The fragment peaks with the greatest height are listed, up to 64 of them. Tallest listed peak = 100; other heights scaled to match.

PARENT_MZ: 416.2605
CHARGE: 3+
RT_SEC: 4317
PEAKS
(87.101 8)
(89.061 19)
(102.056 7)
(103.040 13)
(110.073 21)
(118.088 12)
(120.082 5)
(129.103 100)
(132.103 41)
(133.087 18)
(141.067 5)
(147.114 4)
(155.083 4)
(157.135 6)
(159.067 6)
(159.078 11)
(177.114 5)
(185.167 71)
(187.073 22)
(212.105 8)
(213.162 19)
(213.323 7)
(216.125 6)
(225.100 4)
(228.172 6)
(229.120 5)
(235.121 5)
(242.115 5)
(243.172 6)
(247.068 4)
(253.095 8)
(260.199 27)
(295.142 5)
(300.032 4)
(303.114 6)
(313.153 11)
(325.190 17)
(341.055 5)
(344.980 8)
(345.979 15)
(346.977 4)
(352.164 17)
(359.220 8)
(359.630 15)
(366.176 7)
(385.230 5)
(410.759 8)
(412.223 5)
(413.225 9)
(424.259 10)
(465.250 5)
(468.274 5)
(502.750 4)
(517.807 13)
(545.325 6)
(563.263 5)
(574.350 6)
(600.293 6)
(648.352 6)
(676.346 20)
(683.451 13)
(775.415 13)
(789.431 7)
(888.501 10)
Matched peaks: y1 +L (132.103), y2 +K (260.199), y6 (683.451), y7++ +H (410.759), y8++ +D (468.274), y9++ +V (517.807), y10++ +L (574.350), b2 +VL (213.162), b7 (775.415), b8 +I (888.501), y2-NH3 (243.172), a2 (185.167), internal PNI (325.190), internal VDH (352.164), internal PNIV (424.259), internal LVDH (465.250), Imm-H (110.073)
Call: VLVDHPNIVKL
Estimated probability: 99%
Close rivals: none in contention
Modifications: none
Chemical formula: C58H99N15O15
Calculated mass: 1245.7445 Da
Mass error: +12.1 ppm
Matched intensity: 39%
Bond coverage: 9 of 10
From protein: Nuclear receptor-binding protein 2 (NRBP2, Q9NSY0)
Neutral mass: 1245.760 Da

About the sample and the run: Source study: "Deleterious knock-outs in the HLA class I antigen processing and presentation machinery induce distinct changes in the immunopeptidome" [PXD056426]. Species sampled: Homo sapiens. Experimental condition: strain: HAP1; material: cultured cells; extract: HLA class I immunopeptides (W6/32 immunoprecipitation). These peptides were analyzed without prior protease digestion. The peptide ions were fragmented by HCD; the mass spectrometer was Q Exactive HF.